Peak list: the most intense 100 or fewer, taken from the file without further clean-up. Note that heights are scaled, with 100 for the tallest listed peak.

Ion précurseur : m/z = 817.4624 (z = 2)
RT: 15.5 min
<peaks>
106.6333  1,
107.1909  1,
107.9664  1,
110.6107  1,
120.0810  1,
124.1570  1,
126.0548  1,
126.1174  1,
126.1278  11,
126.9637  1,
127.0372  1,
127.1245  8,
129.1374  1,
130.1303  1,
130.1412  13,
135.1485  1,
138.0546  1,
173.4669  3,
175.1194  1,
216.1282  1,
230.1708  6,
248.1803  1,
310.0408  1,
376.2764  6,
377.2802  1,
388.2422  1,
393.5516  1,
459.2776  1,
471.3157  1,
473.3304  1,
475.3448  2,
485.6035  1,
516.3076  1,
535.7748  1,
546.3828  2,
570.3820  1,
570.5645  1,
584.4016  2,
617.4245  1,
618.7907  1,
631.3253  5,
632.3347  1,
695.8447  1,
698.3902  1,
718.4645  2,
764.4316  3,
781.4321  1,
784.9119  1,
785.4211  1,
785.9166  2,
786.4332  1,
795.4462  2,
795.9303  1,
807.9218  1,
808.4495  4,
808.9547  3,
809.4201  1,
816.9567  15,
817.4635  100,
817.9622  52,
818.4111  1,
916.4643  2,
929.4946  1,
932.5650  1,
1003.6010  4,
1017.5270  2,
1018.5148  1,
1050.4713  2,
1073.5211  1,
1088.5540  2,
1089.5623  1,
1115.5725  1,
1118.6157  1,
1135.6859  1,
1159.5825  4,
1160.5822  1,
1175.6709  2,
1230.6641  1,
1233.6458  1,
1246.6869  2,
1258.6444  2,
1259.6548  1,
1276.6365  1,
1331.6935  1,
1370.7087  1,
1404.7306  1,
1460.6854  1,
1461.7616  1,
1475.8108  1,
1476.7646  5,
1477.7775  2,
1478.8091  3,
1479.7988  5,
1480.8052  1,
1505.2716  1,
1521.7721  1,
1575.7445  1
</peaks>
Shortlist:
- [TMT6plex]-GTAGDADVTAAVK[TMT6plex] | 0.99
Mods: a TMT 6/10/11-plex tag on the N-terminus and a TMT 6/10/11-plex tag on K13
Molecular formula: C64[13C]8H122N16[15N]2O24
Theoretical neutral mass: 1632.9088 Da
Mass error: +0.9 ppm
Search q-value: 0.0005
Source protein: HYR domain-containing protein (CHLRE_04g223650v5, A0A2K3DUE7)
Protein positions: 152-164
Taxon: Chlamydomonas reinhardtii
Neutral mass: 1632.910 Da
Fragment assignments: [(126.1174, "tag reporter"), (126.1278, "tag reporter"), (127.1245, "tag reporter"), (129.1374, "tag reporter"), (130.1303, "tag reporter"), (130.1412, "tag reporter"), (230.1708, "cleaved tag"), (376.2764, "y1"), (377.2802, "y1 13C"), (388.2422, "b2"), (459.2776, "b3"), (475.3448, "y2"), (546.3828, "y3"), (617.4245, "y4"), (631.3253, "b5"), (632.3347, "b5 13C"), (718.4645, "y5"), (808.4495, "parent-H2O 2+"), (808.9547, "parent-H2O 2+ 13C"), (817.4635, "parent 2+"), (817.9622, "parent 2+ 13C"), (916.4643, "b8"), (932.5650, "y7"), (1003.6010, "y8"), (1088.5540, "b10"), (1089.5623, "b10 13C"), (1118.6157, "y9"), (1159.5825, "b11"), (1160.5822, "b11 13C"), (1230.6641, "a12"), (1246.6869, "y11"), (1258.6444, "b12"), (1259.6548, "b12 13C")]

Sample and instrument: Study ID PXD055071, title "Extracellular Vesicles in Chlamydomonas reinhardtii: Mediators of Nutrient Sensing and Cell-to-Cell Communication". The sample material stems from Chlamydomonas reinhardtii. Sample details: material: extracellular vesicles from culture medium. Enzyme: trypsin. Peptides were fragmented with HCD and the spectra were recorded on Orbitrap Fusion.